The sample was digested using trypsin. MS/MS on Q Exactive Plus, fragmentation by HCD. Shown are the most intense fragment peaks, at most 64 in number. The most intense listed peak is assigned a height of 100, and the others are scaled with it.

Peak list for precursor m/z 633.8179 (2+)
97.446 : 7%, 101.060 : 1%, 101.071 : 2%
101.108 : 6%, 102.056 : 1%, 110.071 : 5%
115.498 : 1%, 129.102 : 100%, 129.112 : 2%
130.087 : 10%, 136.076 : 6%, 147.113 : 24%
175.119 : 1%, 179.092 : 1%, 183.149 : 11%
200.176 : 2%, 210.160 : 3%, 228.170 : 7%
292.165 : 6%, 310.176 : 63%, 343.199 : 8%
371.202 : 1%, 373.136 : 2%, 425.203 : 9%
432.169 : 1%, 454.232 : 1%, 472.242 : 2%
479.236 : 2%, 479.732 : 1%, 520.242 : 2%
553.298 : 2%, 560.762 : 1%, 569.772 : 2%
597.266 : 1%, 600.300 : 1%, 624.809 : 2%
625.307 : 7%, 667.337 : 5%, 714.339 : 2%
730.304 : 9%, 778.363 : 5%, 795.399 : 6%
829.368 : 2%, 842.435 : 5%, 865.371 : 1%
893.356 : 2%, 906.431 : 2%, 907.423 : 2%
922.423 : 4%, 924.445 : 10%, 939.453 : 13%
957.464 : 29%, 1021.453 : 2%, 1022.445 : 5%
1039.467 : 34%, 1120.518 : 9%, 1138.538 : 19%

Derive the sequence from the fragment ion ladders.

The precursor m/z of 633.8179 at charge 2+ translates to a neutral mass of 1265.621 Da.

Here is the y series, read from the C-terminus and starting from water plus a proton (19.018):
y1 147.113: +128.095 = K
y2 310.176: +163.063 = Y
y3 425.203: +115.027 = D
y4 553.298: +128.095 = K
y5 667.337: +114.039 = N
y6 795.399: +128.062 = Q
y7 924.445: +129.046 = E
y8 1039.467: +115.022 = D
y9 1138.538: +99.071 = V
Delta (MH+ - last y): 128.09 = K

The b ladder begins at 1.007 (a proton) and is read from the N-terminus:
b2 228.170: +227.163 = a gap that may be K + V (this step gives no order)
b3 343.199: +115.029 = D
b4 472.242: +129.043 = E
b5 600.300: +128.058 = Q
b6 714.339: +114.039 = N
b7 842.435: +128.096 = K
b8 957.464: +115.029 = D
b9 1120.518: +163.054 = Y
Subtract the last b ion from the whole peptide (MH+, less water): 128.10 = K

The peptide assignment is KVDEQNKDYK, for which the calculated mass is 1265.625 Da.

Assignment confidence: high
Ions assigned:
101.071  immonium Q
101.108  a1
102.056  immonium E
129.102  y1-H2O
130.087  y1-NH3
136.076  immonium Y
147.113  y1
200.176  a2
210.160  b2-H2O
228.170  b2
292.165  y2-H2O
310.176  y2
343.199  b3
371.202  int. QNK
373.136  int. DEQ
425.203  y3
454.232  b4-H2O
472.242  b4
479.236  b8(2+)
520.242  y8(2+)
553.298  y4
560.762  b9(2+)
569.772  y9(2+)
600.300  b5
624.809  p-H2O(2+)
625.307  p-NH3(2+)
667.337  y5
714.339  b6
778.363  y6-NH3
795.399  y6
842.435  b7
906.431  y7-H2O
907.423  y7-NH3
924.445  y7
939.453  b8-H2O
957.464  b8
1021.453  y8-H2O
1022.445  y8-NH3
1039.467  y8
1120.518  b9
1138.538  y9